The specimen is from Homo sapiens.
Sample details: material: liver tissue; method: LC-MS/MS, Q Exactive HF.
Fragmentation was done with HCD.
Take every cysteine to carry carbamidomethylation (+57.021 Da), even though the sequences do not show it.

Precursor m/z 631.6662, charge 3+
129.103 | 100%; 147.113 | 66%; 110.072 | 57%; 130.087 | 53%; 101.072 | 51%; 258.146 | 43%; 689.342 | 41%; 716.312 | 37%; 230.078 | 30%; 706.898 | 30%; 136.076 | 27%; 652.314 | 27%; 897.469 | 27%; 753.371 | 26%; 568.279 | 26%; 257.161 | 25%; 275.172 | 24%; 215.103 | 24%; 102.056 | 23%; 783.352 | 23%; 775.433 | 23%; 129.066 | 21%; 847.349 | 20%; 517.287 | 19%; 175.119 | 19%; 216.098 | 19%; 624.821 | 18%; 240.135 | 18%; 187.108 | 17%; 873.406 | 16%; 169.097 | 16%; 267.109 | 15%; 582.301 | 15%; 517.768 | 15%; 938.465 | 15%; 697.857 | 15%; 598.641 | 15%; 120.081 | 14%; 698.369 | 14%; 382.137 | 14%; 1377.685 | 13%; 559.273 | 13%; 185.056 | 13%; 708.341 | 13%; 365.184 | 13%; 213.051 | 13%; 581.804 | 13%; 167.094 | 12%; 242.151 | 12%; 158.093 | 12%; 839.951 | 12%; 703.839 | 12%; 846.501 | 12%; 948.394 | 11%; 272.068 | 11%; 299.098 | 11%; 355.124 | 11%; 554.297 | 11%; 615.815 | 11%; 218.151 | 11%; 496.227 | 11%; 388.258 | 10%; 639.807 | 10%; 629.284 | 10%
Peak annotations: 147.11 y_1 +K, 275.17 y_2 +Q, 388.26 y_3 +L, 706.90 y_12++, 775.43 y_13++ +H, 517.29 y_13+++, 839.95 y_14++ +E, 897.47 y_15++ +D, 598.64 y_15+++, 215.10 b_2 +VD, 708.34 b_6, 568.28 b_10++, 624.82 b_11++ +L, 1377.69 b_12 +E, 689.34 b_12++, 753.37 b_13++ +Q, 129.10 y_1-H2O, 130.09 y_1-NH3, 257.16 y_2-H2O, 258.15 y_2-NH3, 559.27 b_10-H2O++, 615.82 b_11-H2O++, 187.11 a_2, 242.15 internal QL, 267.11 internal EH, 382.14 internal DEH, 101.07 Imm-Q, 102.06 Imm-E, 110.07 Imm-H
Possible peptides:
1. VDEHARPQTTLEQLQK: high, 99%
PTMs: none
Monoisotopic mass: 1891.9752 Da
Error: +0.8 ppm
Share of listed intensity explained: 60%
Species: Homo sapiens
Residues whose order the peaks leave open: A5-R6, P7-T10